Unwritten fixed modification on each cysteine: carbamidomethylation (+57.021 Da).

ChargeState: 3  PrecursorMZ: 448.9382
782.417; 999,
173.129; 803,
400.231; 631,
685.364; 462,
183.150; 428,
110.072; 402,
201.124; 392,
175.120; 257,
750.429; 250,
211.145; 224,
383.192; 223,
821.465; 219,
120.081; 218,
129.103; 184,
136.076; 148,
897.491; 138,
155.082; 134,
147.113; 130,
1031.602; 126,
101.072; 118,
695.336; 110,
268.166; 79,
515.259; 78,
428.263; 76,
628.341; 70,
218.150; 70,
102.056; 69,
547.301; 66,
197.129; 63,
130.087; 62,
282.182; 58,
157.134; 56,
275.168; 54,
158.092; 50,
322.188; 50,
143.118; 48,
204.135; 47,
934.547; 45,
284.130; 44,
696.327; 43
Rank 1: TVLPIAPQHIAGK (prob. 99%)
PTMs: none; Chemical formula: C62H105N17O16; Intensity explained: 38%; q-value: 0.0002; Source protein: Oligopeptide-binding protein AppA (appA1, A0ABY3YTY8); Location: 168-180; Species: Streptomyces rimosus; Observed mass: 1343.793 Da; Order not fixed by the main ion series: T1-V2, P7-A11
Peaks accounted for: Q immonium at 101.072 | H immonium at 110.072 | y1-H2O at 129.103 | y1-NH3 at 130.087 | y1 at 147.113 | a2 at 173.129 | b2 at 201.124 | y2 at 204.135 | internal-PIA at 282.182 | internal-HIA at 322.188 | internal-PQHIA at 547.301 | y7 at 750.429 | y8 at 821.465 | y9 at 934.547 | y10 at 1031.602

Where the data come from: The sample was sourced from Streptomyces rimosus subsp. rimosus. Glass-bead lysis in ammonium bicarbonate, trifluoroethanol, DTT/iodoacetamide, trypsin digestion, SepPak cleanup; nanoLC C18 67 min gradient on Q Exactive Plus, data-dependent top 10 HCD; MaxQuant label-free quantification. Sample details: material: cells. Proteolytic enzyme: trypsin. Note that fragments of known charge are reported as if singly charged.